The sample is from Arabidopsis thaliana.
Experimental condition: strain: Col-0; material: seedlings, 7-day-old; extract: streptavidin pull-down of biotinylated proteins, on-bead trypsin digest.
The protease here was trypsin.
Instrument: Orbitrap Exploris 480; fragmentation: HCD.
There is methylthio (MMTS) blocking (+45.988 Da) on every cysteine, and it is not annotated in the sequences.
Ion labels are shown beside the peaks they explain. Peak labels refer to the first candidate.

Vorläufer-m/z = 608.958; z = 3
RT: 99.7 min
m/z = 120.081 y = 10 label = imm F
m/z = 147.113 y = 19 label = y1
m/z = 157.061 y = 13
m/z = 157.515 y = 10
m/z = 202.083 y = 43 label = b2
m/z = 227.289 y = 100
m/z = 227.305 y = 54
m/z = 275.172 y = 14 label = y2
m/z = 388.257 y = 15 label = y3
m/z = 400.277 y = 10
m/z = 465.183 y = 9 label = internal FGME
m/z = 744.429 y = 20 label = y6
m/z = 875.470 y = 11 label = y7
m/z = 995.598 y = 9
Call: SNIFGMEGNMDQLLQK
Est. probability: 90%
Not ruled out: none close
Calculated mass: 1823.8546 Da
Intensity explained: 42%
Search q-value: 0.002